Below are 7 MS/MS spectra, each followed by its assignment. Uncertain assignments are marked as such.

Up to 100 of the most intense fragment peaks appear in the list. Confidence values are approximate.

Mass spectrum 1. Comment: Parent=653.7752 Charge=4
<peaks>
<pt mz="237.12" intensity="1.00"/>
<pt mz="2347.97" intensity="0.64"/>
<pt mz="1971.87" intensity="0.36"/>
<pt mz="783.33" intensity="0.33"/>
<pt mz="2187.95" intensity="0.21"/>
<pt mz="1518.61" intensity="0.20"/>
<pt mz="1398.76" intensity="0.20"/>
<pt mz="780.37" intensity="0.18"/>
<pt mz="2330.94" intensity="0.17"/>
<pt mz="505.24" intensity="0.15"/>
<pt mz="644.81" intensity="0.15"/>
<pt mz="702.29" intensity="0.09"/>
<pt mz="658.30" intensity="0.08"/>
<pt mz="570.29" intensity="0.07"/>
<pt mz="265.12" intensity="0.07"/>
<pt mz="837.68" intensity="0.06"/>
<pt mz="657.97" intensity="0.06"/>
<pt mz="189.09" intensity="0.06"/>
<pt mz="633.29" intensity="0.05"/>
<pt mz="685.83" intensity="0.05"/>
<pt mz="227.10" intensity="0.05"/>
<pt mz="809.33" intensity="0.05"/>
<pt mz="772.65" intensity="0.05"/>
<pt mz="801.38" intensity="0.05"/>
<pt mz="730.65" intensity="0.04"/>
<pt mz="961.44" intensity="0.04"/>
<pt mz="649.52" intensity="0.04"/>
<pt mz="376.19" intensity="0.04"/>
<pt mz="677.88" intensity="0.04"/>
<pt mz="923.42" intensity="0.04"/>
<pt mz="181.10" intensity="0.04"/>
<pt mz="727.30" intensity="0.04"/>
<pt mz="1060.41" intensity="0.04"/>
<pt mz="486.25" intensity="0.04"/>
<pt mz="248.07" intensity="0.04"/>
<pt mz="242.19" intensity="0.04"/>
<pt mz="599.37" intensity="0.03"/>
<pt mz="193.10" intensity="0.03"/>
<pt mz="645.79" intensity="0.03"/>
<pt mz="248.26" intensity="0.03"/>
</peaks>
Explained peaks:
376.19: y3
505.24: y4
633.29: y5
780.37: y6
702.29: y11^2
1518.61: y12
809.33: y13^2
1971.87: y16
657.97: y16^3
2187.95: y18
2347.97: y19
783.33: y19^3
837.68: y20^3
265.12: b2
2330.94: y19-17
237.12: a2
649.52: precursor-17^4
227.10: internal-EP
248.07: internal-C[Carbamidomethyl]S
658.30: y16^3 M+1
Best hit: TYC[Carbamidomethyl]SEPEKVDKDNEDFQESNR, carrying a sodium ion in place of a proton (+21.982 Da) at an undetermined site (prob. 90%)

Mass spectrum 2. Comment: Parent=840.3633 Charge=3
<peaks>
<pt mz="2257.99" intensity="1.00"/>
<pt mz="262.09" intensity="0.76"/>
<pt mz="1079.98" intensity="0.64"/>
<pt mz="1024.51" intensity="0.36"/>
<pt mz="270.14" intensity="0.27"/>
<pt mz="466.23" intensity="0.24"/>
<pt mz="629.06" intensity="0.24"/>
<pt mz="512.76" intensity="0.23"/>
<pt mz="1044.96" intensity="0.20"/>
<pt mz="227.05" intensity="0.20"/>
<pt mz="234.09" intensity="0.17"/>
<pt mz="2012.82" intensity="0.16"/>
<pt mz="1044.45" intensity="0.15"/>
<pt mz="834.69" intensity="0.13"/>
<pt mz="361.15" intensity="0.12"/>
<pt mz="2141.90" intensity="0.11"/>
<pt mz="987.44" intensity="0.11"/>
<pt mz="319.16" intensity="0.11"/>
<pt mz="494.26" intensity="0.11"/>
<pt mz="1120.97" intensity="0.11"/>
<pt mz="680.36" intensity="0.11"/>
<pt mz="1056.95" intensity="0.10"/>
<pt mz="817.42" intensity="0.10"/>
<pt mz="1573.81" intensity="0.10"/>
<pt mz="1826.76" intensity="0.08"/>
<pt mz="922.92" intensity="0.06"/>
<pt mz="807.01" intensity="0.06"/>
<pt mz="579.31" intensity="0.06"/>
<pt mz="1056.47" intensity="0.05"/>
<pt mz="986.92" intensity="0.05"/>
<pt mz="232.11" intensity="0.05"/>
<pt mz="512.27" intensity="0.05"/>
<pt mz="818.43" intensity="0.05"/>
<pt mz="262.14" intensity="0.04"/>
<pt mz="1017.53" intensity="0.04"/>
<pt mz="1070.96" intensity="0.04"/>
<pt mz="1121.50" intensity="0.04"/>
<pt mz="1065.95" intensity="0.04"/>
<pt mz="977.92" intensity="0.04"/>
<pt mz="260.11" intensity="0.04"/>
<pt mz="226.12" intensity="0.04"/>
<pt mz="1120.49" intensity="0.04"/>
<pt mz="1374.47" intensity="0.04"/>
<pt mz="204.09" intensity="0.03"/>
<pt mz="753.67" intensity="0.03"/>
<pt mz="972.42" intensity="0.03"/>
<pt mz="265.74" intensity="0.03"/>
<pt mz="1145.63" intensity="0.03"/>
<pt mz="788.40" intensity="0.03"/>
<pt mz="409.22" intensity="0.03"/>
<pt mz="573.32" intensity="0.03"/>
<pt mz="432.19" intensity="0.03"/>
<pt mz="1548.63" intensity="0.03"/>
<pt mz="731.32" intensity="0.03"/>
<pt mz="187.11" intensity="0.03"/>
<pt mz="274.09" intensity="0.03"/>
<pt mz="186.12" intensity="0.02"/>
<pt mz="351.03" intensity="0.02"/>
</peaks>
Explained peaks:
262.14: y2
319.16: y3
466.23: y4
579.31: y5
680.36: y6
817.42: y7
409.22: y7^2
1017.53: y9
1145.63: y10
573.32: y10^2
986.92: y17^2
1044.45: y18^2
1079.98: y19^2
2257.99: y20
262.09: b2
361.15: b3
432.19: b4
1374.47: b12
977.92: y17-18^2
2141.90: y19-17
1070.96: y19-18^2
1120.49: b20-18^2
1120.97: b20-17^2
234.09: a2
834.69: precursor-17^3
232.11: internal-C[Carbamidomethyl]V-28
260.11: internal-C[Carbamidomethyl]V
Best hit: TC[Carbamidomethyl]VADESAENC[Carbamidomethyl]DKSLHTLFGDK with a sodium ion in place of a proton (+21.982 Da); the site is not settled (prob. 90%)

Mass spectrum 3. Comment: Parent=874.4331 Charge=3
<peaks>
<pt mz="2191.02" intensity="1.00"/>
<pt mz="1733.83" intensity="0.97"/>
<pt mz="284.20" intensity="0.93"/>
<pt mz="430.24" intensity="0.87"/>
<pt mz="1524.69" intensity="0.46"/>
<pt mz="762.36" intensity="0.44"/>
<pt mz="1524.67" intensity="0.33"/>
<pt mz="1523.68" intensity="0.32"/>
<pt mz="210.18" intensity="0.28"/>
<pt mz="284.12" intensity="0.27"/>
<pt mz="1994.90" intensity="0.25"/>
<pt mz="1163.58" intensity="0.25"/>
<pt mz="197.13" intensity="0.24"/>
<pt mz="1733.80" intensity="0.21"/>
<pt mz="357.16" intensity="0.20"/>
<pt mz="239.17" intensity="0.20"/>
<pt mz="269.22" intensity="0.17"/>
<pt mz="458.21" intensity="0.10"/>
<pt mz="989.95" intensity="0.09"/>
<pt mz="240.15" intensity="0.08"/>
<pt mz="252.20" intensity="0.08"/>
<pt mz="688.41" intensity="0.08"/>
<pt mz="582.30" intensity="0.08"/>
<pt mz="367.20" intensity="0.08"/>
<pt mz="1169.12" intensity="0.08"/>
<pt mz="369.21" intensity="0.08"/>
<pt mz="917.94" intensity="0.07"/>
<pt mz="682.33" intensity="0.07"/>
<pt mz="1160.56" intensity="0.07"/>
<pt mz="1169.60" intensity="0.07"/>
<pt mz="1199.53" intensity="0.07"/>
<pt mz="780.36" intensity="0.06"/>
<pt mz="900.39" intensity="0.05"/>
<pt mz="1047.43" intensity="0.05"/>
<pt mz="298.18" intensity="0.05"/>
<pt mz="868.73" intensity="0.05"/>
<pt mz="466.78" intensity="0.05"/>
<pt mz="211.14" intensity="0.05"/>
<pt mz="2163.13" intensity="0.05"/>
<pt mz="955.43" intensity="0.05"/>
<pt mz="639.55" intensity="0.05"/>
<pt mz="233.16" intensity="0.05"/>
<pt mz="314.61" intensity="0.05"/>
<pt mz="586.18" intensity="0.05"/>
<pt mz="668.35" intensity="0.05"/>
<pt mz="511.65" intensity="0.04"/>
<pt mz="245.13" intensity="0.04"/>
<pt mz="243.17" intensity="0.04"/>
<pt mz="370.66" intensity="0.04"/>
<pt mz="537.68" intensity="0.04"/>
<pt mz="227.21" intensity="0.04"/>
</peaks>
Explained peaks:
430.24: y4
682.33: y6
955.43: y8
1523.68: y13
762.36: y13^2
1733.83: y15
917.94: y16^2
1994.90: y17
2191.02: y19
284.20: b3
245.13: y2-17
1160.56: y20-18^2
197.13: internal-PV
211.14: internal-PL
284.12: internal-DPA
357.16: internal-PVC[Carbamidomethyl]
458.21: internal-PVC[Carbamidomethyl]T
668.35: internal-PVC[Carbamidomethyl]TPL
1524.69: y13 M+1
Best hit: GLLFPVC[Carbamidomethyl]TPLPVEGE[Carbamidomethyl]LC[Carbamidomethyl]HDPASR (prob. 20%); GLLFPVC[Carbamidomethyl]TPLPVE[Carbamidomethyl]GELC[Carbamidomethyl]HDPASR (prob. 20%)
The peaks do not settle the modification site.

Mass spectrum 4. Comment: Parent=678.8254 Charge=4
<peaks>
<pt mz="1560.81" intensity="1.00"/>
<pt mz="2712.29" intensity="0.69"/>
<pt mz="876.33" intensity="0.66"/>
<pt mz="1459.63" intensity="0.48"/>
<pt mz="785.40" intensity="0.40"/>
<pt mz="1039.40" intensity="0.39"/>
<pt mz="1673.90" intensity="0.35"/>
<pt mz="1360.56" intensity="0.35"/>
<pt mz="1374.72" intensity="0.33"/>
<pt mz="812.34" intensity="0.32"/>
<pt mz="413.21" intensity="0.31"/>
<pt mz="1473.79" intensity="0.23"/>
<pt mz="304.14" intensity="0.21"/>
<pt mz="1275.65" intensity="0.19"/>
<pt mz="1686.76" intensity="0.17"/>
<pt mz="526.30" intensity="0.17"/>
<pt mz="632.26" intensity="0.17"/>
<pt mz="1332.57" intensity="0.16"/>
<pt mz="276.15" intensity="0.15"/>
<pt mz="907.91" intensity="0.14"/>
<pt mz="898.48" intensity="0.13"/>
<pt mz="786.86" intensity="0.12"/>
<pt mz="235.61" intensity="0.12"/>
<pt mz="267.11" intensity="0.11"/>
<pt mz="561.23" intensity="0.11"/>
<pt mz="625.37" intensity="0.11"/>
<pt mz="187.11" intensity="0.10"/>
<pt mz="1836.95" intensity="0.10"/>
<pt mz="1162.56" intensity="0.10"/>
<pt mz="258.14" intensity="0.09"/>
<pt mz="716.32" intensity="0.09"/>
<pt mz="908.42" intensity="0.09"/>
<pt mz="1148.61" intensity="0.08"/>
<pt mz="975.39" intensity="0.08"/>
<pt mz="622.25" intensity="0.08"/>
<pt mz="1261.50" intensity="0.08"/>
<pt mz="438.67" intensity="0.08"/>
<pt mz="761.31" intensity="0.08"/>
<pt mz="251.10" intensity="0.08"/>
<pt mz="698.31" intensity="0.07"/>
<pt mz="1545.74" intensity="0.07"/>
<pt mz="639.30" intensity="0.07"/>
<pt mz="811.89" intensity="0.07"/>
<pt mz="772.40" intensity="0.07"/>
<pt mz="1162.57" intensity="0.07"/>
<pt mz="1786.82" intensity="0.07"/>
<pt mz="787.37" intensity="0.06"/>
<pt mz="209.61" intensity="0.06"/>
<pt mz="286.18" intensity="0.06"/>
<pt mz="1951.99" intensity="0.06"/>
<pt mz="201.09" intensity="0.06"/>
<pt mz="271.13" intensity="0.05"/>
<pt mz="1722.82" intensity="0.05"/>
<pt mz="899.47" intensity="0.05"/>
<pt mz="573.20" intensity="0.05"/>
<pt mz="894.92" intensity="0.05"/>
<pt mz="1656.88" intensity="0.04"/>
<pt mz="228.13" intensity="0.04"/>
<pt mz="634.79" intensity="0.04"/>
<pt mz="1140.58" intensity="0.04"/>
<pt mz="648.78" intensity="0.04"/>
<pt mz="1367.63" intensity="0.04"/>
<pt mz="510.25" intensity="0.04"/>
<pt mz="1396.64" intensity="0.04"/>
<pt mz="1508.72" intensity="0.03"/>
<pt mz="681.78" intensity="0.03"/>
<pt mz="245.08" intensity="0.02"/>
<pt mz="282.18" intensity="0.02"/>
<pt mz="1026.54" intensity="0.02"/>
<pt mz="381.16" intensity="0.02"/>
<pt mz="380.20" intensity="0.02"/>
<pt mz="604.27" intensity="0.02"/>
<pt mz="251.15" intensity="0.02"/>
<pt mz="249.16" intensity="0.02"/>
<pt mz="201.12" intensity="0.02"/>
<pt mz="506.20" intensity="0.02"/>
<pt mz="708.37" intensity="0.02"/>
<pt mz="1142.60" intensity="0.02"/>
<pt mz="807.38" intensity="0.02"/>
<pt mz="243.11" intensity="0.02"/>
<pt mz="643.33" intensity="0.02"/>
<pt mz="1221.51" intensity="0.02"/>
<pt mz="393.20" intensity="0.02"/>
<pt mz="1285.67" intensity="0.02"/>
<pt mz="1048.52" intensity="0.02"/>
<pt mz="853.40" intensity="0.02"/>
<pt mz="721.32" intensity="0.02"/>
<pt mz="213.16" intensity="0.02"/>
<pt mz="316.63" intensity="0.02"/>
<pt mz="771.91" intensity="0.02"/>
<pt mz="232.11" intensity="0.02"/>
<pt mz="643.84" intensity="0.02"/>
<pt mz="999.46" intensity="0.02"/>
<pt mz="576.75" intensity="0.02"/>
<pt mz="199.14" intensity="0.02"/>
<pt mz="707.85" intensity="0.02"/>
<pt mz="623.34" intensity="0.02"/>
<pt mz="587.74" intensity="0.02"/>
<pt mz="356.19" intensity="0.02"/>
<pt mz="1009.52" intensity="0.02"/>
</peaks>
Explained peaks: none
Best hit: no confident match

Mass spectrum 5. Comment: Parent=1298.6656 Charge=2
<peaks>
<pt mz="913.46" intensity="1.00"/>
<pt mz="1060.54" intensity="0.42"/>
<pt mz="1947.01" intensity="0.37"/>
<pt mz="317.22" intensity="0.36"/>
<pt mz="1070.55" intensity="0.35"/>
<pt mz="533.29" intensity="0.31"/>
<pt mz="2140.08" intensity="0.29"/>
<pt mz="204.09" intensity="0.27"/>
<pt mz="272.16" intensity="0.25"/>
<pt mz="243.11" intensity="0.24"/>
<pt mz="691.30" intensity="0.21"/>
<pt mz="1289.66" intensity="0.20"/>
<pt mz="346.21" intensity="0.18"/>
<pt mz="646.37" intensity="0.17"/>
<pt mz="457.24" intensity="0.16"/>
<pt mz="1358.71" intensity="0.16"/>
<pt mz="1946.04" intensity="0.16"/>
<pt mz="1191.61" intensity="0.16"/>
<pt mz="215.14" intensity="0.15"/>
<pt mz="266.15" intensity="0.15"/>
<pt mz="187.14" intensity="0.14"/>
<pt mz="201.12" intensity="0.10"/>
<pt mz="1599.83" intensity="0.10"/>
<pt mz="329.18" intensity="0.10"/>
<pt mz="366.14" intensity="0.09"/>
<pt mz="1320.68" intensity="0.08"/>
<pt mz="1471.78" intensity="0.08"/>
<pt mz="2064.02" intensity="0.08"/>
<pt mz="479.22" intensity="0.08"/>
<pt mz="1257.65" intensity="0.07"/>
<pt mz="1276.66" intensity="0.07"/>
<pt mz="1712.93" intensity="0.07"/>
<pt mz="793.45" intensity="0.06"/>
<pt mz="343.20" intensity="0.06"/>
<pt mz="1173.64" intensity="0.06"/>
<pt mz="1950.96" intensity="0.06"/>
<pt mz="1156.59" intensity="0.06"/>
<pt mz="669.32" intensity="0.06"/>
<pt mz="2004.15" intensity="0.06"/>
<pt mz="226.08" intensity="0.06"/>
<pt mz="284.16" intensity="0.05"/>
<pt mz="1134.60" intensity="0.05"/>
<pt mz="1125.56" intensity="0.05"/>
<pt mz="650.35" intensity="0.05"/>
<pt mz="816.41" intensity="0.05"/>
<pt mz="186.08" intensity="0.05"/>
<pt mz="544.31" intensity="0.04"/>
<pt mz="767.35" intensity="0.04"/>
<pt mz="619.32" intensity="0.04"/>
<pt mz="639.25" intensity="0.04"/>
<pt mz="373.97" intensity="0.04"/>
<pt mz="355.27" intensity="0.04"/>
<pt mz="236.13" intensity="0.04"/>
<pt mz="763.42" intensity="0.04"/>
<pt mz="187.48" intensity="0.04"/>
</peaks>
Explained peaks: none
Best hit: no peptide assigned

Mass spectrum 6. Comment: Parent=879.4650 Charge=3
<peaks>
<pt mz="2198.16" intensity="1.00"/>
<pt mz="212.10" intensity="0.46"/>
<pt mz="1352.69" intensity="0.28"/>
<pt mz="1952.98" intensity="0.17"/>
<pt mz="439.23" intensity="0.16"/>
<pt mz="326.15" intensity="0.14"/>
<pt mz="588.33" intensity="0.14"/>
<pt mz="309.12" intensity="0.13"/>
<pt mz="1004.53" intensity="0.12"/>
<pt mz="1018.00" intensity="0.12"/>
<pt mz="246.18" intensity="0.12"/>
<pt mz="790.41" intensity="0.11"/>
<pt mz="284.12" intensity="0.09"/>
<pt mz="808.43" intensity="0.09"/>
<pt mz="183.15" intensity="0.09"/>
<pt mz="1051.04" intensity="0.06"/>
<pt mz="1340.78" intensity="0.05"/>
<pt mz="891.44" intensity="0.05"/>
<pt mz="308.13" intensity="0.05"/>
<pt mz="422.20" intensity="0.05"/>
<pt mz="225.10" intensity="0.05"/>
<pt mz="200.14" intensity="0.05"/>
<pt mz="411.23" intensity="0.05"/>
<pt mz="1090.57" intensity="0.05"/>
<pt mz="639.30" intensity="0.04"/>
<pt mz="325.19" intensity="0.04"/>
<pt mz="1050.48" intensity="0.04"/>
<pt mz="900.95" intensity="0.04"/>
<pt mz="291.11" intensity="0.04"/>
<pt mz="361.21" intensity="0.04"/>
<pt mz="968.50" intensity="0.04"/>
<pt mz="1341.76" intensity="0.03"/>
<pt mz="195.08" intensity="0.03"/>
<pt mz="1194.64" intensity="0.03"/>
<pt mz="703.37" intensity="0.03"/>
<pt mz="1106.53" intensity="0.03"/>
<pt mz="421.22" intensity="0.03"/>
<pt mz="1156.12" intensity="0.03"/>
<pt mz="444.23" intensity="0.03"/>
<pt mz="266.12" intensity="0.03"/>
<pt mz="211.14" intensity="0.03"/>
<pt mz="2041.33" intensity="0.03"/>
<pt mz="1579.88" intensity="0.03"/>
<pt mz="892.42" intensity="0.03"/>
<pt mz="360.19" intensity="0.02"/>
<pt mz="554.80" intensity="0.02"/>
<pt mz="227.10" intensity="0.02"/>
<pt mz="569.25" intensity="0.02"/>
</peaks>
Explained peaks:
246.18: y2
361.21: y3
588.33: y5
703.37: y6
891.44: y8
1004.53: y9
1051.04: y19^2
2198.16: y20
1156.12: y21^2
212.10: b2
326.15: b3
439.23: b4
1341.76: y12-18
1090.57: y20-18^2
195.08: b2-17
308.13: b3-18
309.12: b3-17
421.22: b4-18
422.20: b4-17
808.43: b15-17^2
411.23: a4
183.15: internal-LP-28
211.14: internal-LP
227.10: internal-PE
325.19: internal-PNL
639.30: internal-PPETVD
Best hit: NPNLPPETVDSLKNILTSN[Deamidated]NIDVK (prob. 85%)

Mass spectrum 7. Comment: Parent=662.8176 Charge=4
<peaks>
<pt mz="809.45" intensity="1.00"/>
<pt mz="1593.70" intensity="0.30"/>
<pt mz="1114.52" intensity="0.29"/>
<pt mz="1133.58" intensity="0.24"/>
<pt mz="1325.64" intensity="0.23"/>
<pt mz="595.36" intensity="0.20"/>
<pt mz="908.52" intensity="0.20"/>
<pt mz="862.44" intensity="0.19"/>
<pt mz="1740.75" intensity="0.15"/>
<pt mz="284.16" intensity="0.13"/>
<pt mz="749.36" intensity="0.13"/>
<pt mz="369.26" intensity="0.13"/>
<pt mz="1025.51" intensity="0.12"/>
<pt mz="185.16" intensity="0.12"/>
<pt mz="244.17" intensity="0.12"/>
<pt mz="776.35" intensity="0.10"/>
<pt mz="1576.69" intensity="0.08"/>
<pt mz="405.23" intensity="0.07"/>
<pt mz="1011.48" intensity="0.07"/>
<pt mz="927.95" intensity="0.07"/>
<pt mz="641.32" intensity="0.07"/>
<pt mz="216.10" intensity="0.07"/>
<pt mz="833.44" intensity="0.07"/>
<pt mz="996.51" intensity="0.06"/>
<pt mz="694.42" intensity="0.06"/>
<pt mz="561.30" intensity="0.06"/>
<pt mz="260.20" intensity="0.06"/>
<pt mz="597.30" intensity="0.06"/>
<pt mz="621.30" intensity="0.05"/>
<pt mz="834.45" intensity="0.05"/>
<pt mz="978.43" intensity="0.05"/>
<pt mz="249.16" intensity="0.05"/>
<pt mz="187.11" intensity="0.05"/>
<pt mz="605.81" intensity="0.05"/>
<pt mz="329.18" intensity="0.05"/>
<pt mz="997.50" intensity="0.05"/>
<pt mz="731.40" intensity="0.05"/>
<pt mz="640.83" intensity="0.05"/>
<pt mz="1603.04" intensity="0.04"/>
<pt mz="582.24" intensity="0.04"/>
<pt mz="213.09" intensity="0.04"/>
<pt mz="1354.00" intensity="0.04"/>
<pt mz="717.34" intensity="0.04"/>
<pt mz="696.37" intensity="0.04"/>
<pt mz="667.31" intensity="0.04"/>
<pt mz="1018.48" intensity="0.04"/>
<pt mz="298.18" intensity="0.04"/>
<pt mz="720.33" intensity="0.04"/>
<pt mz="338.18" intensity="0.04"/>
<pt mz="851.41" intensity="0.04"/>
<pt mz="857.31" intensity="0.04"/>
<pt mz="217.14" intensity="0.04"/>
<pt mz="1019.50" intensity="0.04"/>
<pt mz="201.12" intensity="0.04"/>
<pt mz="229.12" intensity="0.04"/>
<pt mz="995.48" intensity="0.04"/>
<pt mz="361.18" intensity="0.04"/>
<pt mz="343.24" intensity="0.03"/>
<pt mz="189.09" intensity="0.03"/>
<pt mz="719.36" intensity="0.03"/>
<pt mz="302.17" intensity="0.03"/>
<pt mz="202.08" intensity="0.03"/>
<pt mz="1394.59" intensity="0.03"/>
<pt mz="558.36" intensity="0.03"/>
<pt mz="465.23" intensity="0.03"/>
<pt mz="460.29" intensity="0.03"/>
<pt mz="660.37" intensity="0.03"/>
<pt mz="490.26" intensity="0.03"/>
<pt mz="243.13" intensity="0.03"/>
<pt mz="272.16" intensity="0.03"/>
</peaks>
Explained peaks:
260.20: y2
1114.52: y9
717.34: y12^2
1593.70: y13
1740.75: y14
369.26: b3
595.36: b5
298.18: b5^2
694.42: b6
809.45: b7
405.23: b7^2
908.52: b8
720.33: b18^3
185.16: a2
201.12: internal-EV-28
213.09: internal-ET[Dehydrated]
229.12: internal-EV
Best hit: LVRPEVDVM[Oxidation]C[Carbamidomethyl]TAFHDNEET[Dehydrated]FLK (prob. 15%); LVRPEVDVM[Oxidation]C[Carbamidomethyl]TAFHDNE[Dehydrated]ETFLK (prob. 10%); LVRPEVDVM[Oxidation]C[Carbamidomethyl]TAFHDNEE[Dehydrated]TFLK (prob. 10%)
The peaks do not settle the modification site.

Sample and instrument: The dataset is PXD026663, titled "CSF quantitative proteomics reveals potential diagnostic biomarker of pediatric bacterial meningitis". Taxon: Homo sapiens. Label-free proteomics of cerebrospinal fluid from children with bacterial meningitis, viral meningitis and non-infected hospital controls. The aim is to find proteins that distinguish bacterial meningitis from the other groups as diagnostic biomarkers. Digestion of the proteins employed trypsin. The peptides were measured on Q Exactive. Peaks come from MaxQuant's processed lists, in which most multiply charged fragments are given as 1+.